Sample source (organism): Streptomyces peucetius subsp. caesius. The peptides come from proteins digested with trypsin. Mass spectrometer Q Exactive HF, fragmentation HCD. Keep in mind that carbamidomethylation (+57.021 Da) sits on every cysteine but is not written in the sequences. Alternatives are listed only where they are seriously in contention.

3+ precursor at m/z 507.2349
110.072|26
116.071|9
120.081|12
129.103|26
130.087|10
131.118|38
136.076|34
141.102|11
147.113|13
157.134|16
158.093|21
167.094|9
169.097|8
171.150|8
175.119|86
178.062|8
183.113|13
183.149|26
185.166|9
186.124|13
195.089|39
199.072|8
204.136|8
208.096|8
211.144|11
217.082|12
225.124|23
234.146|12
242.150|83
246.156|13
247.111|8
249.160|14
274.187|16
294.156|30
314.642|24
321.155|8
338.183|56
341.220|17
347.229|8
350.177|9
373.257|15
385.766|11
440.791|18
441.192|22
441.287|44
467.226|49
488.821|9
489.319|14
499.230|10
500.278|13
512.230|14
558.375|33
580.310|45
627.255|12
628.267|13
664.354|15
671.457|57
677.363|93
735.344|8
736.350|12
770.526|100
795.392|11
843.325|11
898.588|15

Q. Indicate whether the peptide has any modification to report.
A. Yes, the peptide bears oxidation on M4.

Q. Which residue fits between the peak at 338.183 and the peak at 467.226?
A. Subtraction gives 129.043, which matches the residue mass of glutamate (E) (129.043).

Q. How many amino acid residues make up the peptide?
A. It has 13 residues.

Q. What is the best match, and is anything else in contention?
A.
* GHVM[Oxidation]ADTDPLEYR (99%)

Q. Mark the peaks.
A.
175.12 y(1) +R
338.18 y(2) +Y
467.23 y(3) +E
580.31 y(4) +L
677.36 y(5) +P
195.09 b(2) +GH
294.16 b(3) +V
441.19 b(4) +M[Oxidation]
512.23 b(5) +A
627.26 b(6) +D
843.33 b(8) +TD
158.09 y(1)-NH3
321.16 y(2)-NH3
167.09 a(2)
110.07 H immonium
136.08 Y immonium
Likely interfering peptide: PTYHEVMTTDLSK, charge 3, m/z 507.92; its peaks: y(1) 147.11, y(2) 234.15, y(3) 347.23, b(4) 499.23, y(6) 664.35, y(7) 795.39